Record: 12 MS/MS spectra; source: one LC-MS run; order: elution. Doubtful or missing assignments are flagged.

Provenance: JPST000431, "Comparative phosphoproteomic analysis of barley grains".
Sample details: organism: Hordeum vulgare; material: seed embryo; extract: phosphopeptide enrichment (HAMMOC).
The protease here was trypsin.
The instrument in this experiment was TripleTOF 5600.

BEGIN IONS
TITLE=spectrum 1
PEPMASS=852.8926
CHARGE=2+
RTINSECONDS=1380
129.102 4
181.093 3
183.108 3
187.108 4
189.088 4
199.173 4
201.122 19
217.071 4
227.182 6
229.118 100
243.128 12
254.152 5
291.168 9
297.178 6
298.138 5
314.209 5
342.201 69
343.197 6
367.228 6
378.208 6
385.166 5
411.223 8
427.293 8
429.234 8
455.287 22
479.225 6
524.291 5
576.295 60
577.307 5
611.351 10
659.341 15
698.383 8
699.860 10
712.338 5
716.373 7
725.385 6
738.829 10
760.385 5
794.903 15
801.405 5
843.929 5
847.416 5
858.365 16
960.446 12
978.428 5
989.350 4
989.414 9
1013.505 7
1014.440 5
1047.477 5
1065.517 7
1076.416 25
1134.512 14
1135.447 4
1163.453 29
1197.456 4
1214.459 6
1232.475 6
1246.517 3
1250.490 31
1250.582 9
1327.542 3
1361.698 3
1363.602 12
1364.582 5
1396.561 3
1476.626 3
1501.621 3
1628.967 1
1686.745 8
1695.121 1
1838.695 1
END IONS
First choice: VELLSSSMTT(ph)PTSSGK
Chance of being right: 0.95
Calculated mass: 1703.7689 Da | Intensity explained: 64% | Precursor neutral mass: 1703.771 Da | Residues the ladder does not order: V1-E2, T9-T10, P11-S13, G15-K16
Interpreted peaks:
- b2, 229.118
- b3, 342.201
- y6, 576.295
- y12, 1250.490
- y11, 1163.453
- y10, 1076.416
- b4, 455.287
- a2, 201.122
- y8, 858.365
- y7-H3PO4, 659.341
- y13, 1363.602
- y14++, 738.829
- b6-H2O, 611.351
- y3, 291.168
- y9, 989.414
- b7-H2O, 698.383
- b7, 716.373
- y12-H2O, 1232.475
- a3, 314.209
- y8-H3PO4, 760.385
- b8, 847.416
- y1-H2O, 129.102
- y2-NH3, 187.108
- int(TS), 189.088
- b14, 1501.621

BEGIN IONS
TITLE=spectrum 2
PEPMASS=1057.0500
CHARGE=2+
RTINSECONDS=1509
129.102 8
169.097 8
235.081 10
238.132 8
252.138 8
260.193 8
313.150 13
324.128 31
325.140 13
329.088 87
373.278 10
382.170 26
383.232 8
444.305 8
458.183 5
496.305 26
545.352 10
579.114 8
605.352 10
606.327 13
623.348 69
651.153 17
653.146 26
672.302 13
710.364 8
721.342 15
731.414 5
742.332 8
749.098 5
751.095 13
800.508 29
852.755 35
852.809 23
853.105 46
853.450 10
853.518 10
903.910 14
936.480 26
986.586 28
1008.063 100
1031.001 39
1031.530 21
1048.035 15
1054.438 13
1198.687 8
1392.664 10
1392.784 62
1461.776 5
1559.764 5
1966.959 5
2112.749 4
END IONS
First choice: KLPSQS(ph)PPPDSVPASTALIK
Chance of being right: 0.80
Also possible: KLPS(ph)QSPPPDSVPASTALIK, probability 0.05
The site of the modification is ambiguous.
Precursor neutral mass: 2112.085 Da
Interpreted peaks (best match):
- p-H3PO4++, 1008.063
- b6-H3PO4, 623.348
- y14, 1392.784
- y10, 986.586
- b6, 721.342
- p-H2O++, 1048.035
- int(PSQ), 313.150
- b13-H2O, 1392.664
- y3, 373.278
- y1-H2O, 129.102
- y2, 260.193
- y12, 1198.687
- y15-H3PO4++, 731.414
- y15-H3PO4, 1461.776
- y15, 1559.764
- b19, 1966.959

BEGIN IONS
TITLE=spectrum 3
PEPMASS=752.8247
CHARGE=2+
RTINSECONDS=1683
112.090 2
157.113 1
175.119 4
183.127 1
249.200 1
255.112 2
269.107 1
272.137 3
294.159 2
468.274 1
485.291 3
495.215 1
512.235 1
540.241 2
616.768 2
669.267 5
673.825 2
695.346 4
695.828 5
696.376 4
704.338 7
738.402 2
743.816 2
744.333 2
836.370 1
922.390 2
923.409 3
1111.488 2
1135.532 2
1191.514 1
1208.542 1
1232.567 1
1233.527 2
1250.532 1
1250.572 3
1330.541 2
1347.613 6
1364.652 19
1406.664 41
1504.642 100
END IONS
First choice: RDMHEPSS(ph)PGRR
Chance of being right: 0.80
Also possible: RDMHEPS(ph)SPGRR, probability 0.20
The site of the modification is ambiguous.
Precursor neutral mass: 1503.635 Da
Interpreted peaks (best match):
- p, 1504.642
- b5, 669.267
- y1, 175.119
- y4, 485.291
- b2, 272.137
- y11-H3PO4, 1250.572
- b4, 540.241
- p-H2O++, 743.816
- y10, 1233.527
- b2-NH3, 255.112
- b8-H3PO4, 922.390
- y7-H3PO4, 738.402
- b11, 1330.541
- y10-H3PO4, 1135.532
- b11-H3PO4, 1232.567
- y4-NH3, 468.274
- y7, 836.370

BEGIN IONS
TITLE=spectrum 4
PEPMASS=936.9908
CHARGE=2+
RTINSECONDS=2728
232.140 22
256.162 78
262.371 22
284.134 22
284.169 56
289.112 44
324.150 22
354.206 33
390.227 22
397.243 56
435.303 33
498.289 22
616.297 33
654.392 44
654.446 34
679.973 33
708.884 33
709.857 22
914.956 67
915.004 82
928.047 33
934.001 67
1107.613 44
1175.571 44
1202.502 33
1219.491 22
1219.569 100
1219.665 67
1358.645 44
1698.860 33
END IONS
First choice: (ac)-AAVLTRPTPGTVQC(cam)FGR
Chance of being right: 0.90
Calculated mass: 1871.9676 Da | Intensity explained: 24% | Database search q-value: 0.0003 | Precursor neutral mass: 1871.967 Da | Residues the ladder does not order: A1-L4, P7-T11, V12-F15
Interpreted peaks:
- a3, 256.162
- b4, 397.243
- b6, 654.392
- b11, 1107.613
- b16, 1698.860
- y2, 232.140
- b5, 498.289

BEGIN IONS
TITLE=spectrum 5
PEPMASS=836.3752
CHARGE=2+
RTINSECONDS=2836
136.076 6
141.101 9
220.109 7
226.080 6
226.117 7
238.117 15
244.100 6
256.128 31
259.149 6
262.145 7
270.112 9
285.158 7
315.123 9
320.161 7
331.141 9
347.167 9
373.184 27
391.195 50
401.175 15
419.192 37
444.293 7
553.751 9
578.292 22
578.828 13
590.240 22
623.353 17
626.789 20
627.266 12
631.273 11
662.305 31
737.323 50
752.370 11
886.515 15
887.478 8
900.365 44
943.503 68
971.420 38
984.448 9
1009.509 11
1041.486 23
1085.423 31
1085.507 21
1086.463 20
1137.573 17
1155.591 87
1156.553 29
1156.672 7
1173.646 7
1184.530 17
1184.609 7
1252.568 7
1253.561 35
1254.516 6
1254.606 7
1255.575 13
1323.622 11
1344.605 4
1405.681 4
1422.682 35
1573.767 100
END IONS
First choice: APSYPDGPPSLTFS(ph)R
Chance of being right: 0.45
Also possible: APSYPDGPPS(ph)LTFSR, probability 0.30; APSYPDGPPSLT(ph)FSR, probability 0.10
The site of the modification is ambiguous.
Precursor neutral mass: 1670.736 Da
Interpreted peaks (best match):
- y11-H3PO4, 1155.591
- y9-H3PO4, 943.503
- a4, 391.195
- b4, 419.192
- y11, 1253.561
- b3, 256.128
- y9, 1041.486
- y11-H3PO4++, 578.292
- y4, 590.240
- b3-H2O, 238.117
- b4-H2O, 401.175
- b6, 631.273
- a2, 141.101
- y8, 984.448
- imm Y, 136.076
- y13-H3PO4, 1405.681

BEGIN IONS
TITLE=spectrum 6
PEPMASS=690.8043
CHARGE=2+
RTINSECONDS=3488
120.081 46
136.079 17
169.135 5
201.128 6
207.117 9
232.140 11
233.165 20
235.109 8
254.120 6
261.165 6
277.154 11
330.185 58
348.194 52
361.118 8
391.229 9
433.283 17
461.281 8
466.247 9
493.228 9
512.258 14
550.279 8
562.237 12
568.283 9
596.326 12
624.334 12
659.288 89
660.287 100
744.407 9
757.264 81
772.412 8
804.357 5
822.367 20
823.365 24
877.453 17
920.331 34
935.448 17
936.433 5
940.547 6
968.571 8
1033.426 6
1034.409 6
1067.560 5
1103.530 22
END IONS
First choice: LSFLYPS(ph)C(cam)TGR
Chance of being right: 0.75
Also possible: LSFLYPSC(cam)T(ph)GR, probability 0.20
The site of the modification is ambiguous.
Precursor neutral mass: 1379.594 Da
Interpreted peaks (best match):
- y6-H3PO4, 659.288
- y6, 757.264
- b3-H2O, 330.185
- b3, 348.194
- imm F, 120.081
- y7, 920.331
- y7-H3PO4, 822.367
- y8-H3PO4, 935.448
- a4, 433.283
- y5-H3PO4, 562.237
- b5, 624.334
- y2, 232.140
- int(LY), 277.154
- y4, 493.228
- b4, 461.281
- int(SF), 235.109
- y8, 1033.426

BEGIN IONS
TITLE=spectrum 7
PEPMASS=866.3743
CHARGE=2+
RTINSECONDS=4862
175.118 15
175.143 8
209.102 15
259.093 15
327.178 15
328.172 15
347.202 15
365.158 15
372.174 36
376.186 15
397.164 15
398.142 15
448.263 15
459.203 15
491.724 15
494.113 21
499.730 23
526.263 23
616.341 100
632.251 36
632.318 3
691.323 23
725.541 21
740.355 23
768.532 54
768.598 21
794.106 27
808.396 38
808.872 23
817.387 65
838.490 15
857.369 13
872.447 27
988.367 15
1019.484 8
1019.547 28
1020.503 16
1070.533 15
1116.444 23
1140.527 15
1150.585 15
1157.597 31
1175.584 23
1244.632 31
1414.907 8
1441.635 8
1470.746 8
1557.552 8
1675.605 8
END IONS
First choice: YAHSS(ph)SFQQPATATR
Chance of being right: 0.55
Also possible: YAHSSS(ph)FQQPATATR, probability 0.40
The site of the modification is ambiguous.
Precursor neutral mass: 1730.734 Da
Interpreted peaks (best match):
- y6, 616.341
- p-H3PO4++, 817.387
- b3, 372.174
- y8, 872.447
- y11-H3PO4, 1175.584
- y1, 175.118
- y3, 347.202
- b4, 459.203
- b8, 988.367
- p-H2O++, 857.369

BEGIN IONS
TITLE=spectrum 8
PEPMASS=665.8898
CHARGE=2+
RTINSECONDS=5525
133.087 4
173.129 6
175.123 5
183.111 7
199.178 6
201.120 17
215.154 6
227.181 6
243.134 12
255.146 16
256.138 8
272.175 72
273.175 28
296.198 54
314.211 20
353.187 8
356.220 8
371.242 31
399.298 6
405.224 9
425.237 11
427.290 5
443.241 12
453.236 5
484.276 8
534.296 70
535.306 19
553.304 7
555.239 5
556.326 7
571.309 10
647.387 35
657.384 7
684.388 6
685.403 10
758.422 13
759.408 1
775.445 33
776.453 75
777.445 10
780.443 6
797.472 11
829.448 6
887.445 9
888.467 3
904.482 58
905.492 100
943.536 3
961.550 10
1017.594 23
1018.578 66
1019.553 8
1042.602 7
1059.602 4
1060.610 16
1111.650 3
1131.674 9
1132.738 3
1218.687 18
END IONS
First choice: LSLLEQIYVPR
Chance of being right: 0.99
Calculated mass: 1329.7656 Da | Intensity explained: 49% | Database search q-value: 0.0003 | Precursor neutral mass: 1329.765 Da | Residues the ladder does not order: L1-S2, P10-R11
Interpreted peaks:
- y2, 272.175
- y4, 534.296
- y7, 904.482
- b3-H2O, 296.198
- y5, 647.387
- y6, 775.445
- y3, 371.242
- b3, 314.211
- b2, 201.120
- y2-NH3, 255.146
- y6-NH3, 758.422
- int(LE), 243.134
- b7, 797.472
- y7-NH3, 887.445
- int(LLEQ), 484.276
- b5, 556.326
- b2-H2O, 183.111
- p-NH3++, 657.384
- b9-NH3, 1042.602
- a2, 173.129
- b6, 684.388
- b7-NH3, 780.443
- b4, 427.290
- b9, 1059.602

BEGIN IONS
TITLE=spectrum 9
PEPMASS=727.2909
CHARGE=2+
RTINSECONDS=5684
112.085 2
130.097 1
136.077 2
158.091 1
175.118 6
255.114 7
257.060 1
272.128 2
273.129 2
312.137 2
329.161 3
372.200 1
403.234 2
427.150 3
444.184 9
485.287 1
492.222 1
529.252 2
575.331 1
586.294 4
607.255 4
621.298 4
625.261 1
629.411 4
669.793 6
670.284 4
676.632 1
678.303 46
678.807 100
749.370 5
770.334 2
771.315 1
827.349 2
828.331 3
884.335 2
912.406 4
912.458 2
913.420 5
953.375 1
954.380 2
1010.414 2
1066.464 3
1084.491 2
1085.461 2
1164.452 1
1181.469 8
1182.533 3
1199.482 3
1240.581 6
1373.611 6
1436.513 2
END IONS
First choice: DRGDYYGGS(ph)LDR
Chance of being right: 0.99
Calculated mass: 1452.5671 Da | Intensity explained: 40% | Precursor neutral mass: 1452.567 Da | Residues the ladder does not order: R2-G3, Y6-G7, G8-S9
Interpreted peaks:
- p-H3PO4++, 678.303
- b4, 444.184
- b2-NH3, 255.114
- y11-H3PO4, 1240.581
- y1, 175.118
- y11++, 669.793
- y7-H3PO4, 749.370
- y6-H3PO4, 586.294
- b5, 607.255
- b10-H3PO4, 1066.464
- b3, 329.161
- y10-H3PO4, 1084.491
- y8, 1010.414
- y3, 403.234
- b3-NH3, 312.137
- imm Y, 136.077
- b7, 827.349
- int(RGDY), 492.222
- b9-H3PO4, 953.375
- y1-NH3, 158.091
- b10, 1164.452

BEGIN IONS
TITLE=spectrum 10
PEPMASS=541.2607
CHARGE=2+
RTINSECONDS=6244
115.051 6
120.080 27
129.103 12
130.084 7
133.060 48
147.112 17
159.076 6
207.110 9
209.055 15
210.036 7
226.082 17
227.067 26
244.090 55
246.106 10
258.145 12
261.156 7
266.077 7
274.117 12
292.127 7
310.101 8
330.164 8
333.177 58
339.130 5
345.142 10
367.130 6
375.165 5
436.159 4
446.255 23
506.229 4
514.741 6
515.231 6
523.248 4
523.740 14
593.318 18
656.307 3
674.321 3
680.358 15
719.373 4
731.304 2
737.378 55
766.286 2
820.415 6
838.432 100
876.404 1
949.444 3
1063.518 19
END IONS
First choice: DQTGSFLGEK
Chance of being right: 0.99
Calculated mass: 1080.5088 Da | Intensity explained: 73% | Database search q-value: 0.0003 | Precursor neutral mass: 1080.507 Da | Residues the ladder does not order: D1-Q2, G8-E9
Interpreted peaks:
- y8, 838.432
- y3, 333.177
- y7, 737.378
- b2, 244.090
- imm F, 120.080
- b2-NH3, 227.067
- y4, 446.255
- y5, 593.318
- b2-H2O, 226.082
- y1, 147.112
- y6, 680.358
- y1-H2O, 129.103
- y2-H2O, 258.145
- int(GSF-H2O), 274.117
- int(TGS), 246.106
- b3, 345.142
- y1-NH3, 130.084
- int(FL), 261.156
- int(GSF), 292.127
- y8-H2O, 820.415
- int(TG), 159.076
- y7-H2O, 719.373
- y9-NH3, 949.444

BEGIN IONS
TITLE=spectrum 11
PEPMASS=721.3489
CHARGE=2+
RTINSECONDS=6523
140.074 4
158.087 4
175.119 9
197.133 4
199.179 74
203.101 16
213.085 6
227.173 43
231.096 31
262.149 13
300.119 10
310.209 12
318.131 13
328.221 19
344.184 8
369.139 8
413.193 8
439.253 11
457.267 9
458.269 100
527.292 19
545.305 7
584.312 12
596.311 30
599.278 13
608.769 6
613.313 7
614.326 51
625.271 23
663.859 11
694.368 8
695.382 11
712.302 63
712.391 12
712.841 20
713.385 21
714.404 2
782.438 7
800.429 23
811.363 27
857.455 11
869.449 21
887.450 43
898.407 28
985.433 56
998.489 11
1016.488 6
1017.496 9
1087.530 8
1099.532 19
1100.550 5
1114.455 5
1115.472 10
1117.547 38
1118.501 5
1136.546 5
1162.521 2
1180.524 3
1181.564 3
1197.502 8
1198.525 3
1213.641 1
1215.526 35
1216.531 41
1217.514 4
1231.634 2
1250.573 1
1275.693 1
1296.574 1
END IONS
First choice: LITESSVSS(ph)PVSR
Chance of being right: 0.99
Calculated mass: 1440.6861 Da | Intensity explained: 77% | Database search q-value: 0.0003 | Precursor neutral mass: 1440.683 Da | Residues the ladder does not order: P10-V11
Interpreted peaks:
- y4, 458.269
- a2, 199.179
- y6, 712.302
- y9, 985.433
- y6-H3PO4, 614.326
- b2, 227.173
- y9-H3PO4, 887.450
- y11 M+1, 1216.531
- y11-H3PO4, 1117.547
- y11, 1215.526
- int(TE), 231.096
- y8, 898.407
- y7, 811.363
- y5, 625.271
- y8-H3PO4, 800.429
- y7-H3PO4, 713.385
- p-NH3++, 712.841
- b3, 328.221
- y5-H3PO4, 527.292
- int(TE-CO), 203.101
- y2, 262.149
- int(TES), 318.131
- b3-H2O, 310.209
- b7-H2O, 712.391
- b4-H2O, 439.253
- int(TES-H2O), 300.119
- y1, 175.119
- b4, 457.267
- y11-H2O, 1197.502
- b6-H2O, 613.313
- y10-H3PO4, 1016.488
- int(TE-H2O), 213.085
- b11-H2O, 1162.521

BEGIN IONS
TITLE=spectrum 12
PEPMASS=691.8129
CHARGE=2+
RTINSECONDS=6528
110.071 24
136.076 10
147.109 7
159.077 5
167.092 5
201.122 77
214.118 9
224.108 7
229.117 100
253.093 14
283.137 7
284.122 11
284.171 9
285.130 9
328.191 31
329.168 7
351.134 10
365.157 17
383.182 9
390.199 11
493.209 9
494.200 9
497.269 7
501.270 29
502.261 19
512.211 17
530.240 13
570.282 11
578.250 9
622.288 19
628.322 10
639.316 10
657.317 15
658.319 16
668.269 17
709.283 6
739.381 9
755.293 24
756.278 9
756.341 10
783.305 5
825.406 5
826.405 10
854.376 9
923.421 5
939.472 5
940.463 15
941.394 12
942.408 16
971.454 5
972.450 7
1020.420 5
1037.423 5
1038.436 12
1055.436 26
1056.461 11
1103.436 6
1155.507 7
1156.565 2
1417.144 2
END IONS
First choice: DLVNSVSS(ph)PDAAK
Chance of being right: 0.98
Calculated mass: 1381.6126 Da | Intensity explained: 48% | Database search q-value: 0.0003 | Precursor neutral mass: 1381.611 Da | Residues the ladder does not order: D1-L2, P9-K13
Interpreted peaks:
- b2, 229.117
- a2, 201.122
- b3, 328.191
- y5, 501.270
- y10, 1055.436
- y7, 755.293
- y6, 668.269
- y7-H3PO4, 657.317
- y9, 941.394
- int(PDA), 284.122
- y6-H3PO4, 570.282
- b6, 628.322
- int(VN), 214.118
- y8, 854.376
- y7-H3PO4++, 329.168
- y10-H2O, 1037.423